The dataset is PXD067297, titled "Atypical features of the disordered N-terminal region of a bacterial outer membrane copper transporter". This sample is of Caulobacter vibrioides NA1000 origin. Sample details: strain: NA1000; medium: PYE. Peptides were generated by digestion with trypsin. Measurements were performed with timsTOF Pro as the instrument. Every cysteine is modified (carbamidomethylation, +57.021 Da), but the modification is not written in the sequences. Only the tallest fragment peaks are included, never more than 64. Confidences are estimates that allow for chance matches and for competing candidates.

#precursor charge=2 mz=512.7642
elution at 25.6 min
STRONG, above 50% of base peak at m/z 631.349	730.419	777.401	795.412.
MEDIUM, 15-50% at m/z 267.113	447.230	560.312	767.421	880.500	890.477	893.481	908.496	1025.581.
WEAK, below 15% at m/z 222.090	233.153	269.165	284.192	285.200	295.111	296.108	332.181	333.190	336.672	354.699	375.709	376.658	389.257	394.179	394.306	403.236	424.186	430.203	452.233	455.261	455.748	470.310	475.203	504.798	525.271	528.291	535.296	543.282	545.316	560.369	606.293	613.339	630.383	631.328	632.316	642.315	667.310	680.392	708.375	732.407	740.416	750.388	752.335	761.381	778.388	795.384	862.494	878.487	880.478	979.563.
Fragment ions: 333.190 y3, 447.230 y4, 560.312 y5, 631.349 y6, 730.419 y7, 893.481 y8, 295.111 b2, 394.179 b3, 430.203 y4-17, 543.282 y5-17, 613.339 y6-18, 267.113 a2
Proposed sequence: MYVALNSAR
Match confidence: 99%
Other candidates: none
PTMs: none
Precursor mass error: -3.2 ppm
Share of listed intensity explained: 44%
Cleavages seen: 6 of 8
Protein match: Isovaleryl-CoA dehydrogenase, mitochondrial (CCNA_02254, A0A0H3C9D3)
Location: 294-302
Taxon: Caulobacter vibrioides
Neutral mass: 1023.514 Da
Stretches of unproven order: S7-R9